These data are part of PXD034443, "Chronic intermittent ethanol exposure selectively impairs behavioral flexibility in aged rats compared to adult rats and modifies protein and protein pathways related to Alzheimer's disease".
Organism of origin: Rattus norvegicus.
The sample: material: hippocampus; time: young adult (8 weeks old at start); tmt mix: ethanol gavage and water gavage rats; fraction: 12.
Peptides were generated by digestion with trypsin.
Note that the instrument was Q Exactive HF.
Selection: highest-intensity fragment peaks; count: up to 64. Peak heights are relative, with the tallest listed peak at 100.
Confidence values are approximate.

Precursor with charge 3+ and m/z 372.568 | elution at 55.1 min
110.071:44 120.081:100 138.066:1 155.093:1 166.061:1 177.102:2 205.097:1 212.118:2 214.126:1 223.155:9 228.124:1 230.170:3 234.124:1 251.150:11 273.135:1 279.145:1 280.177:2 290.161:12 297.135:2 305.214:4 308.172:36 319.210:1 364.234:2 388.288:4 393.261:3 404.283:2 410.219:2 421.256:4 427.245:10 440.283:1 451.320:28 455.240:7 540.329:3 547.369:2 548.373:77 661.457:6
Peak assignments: {"120.081": "Imm-F", "548.373": "y2", "110.071": "Imm-H", "308.172": "int. GLH", "451.320": "y1", "251.150": "int. LH", "427.245": "a4", "223.155": "int. LH-28", "455.240": "b4", "661.457": "y3", "305.214": "whole tag", "421.256": "int. GLHL", "364.234": "int. LHL", "177.102": "a2", "205.097": "b2", "228.124": "b4^2"}
Peptide: FGLHLPK(+304.21)
Chance of being right: 90%
Modifications: a TMTpro tag on K7
Elemental formula: C48[13C]7H87N11[15N]2O11
Protein match: YjeF N-terminal domain containing 3 (Yjefn3, F1M695)
Residues: 265-271
Precursor neutral mass: 1114.682 Da
Residues the ladder does not order: F1-G2, L3-H4